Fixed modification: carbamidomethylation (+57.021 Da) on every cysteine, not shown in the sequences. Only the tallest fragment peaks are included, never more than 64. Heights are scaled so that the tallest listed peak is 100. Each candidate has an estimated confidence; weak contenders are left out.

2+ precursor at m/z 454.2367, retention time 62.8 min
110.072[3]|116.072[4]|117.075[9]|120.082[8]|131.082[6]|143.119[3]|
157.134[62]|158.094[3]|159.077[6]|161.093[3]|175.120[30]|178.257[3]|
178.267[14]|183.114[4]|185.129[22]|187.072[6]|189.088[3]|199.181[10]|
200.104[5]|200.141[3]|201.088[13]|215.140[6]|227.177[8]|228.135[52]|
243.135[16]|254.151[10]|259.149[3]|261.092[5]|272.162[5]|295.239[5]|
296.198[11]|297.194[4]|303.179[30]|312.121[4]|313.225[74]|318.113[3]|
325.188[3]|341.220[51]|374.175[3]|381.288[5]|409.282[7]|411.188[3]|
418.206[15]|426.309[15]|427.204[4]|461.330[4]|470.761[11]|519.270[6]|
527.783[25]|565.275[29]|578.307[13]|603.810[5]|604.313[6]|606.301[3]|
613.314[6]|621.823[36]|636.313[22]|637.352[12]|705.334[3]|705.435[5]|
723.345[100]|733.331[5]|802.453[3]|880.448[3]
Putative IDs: {"ALSAFDAGR": 0.99}
Modifications: none; Elemental formula: C39H62N12O13; Intensity explained: 40%; Bonds covered: 6 of 8; Source protein: Hypothetical conserved protein (RHE_CH01545, Q2K9Y8); Observed mass: 906.459 Da; Order taken from the database: A1-L2, A7-G8
Peak labels:
110.072[3] "n/a"|116.072[4] "n/a"|117.075[9] "n/a"|120.082[8] "F immonium"|131.082[6] "n/a"|143.119[3] "n/a"|
157.134[62] "a2+"|158.094[3] "y1-NH3+"|159.077[6] "n/a"|161.093[3] "n/a"|175.120[30] "y1+"|178.257[3] "n/a"|
178.267[14] "n/a"|183.114[4] "n/a"|185.129[22] "b2+"|187.072[6] "n/a"|189.088[3] "n/a"|199.181[10] "n/a"|
200.104[5] "n/a"|200.141[3] "n/a"|201.088[13] "n/a"|215.140[6] "n/a"|227.177[8] "n/a"|228.135[52] "n/a"|
243.135[16] "n/a"|254.151[10] "b3-H2O+"|259.149[3] "n/a"|261.092[5] "n/a"|272.162[5] "b3+"|295.239[5] "n/a"|
296.198[11] "n/a"|297.194[4] "n/a"|303.179[30] "y3+"|312.121[4] "n/a"|313.225[74] "n/a"|318.113[3] "n/a"|
325.188[3] "b4-H2O+"|341.220[51] "n/a"|374.175[3] "n/a"|381.288[5] "n/a"|409.282[7] "n/a"|411.188[3] "n/a"|
418.206[15] "y4+"|426.309[15] "n/a"|427.204[4] "n/a"|461.330[4] "n/a"|470.761[11] "n/a"|519.270[6] "n/a"|
527.783[25] "n/a"|565.275[29] "y5+"|578.307[13] "n/a"|603.810[5] "n/a"|604.313[6] "n/a"|606.301[3] "n/a"|
613.314[6] "n/a"|621.823[36] "n/a"|636.313[22] "y6+"|637.352[12] "n/a"|705.334[3] "y7-H2O+"|705.435[5] "n/a"|
723.345[100] "y7+"|733.331[5] "n/a"|802.453[3] "n/a"|880.448[3] "n/a"

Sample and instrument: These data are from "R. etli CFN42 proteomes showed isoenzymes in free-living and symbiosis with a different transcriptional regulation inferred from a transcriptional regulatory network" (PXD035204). The sample derives from Rhizobium etli CFN 42. The proteins were cleaved with trypsin. Fragmentation: HCD; instrument: LTQ.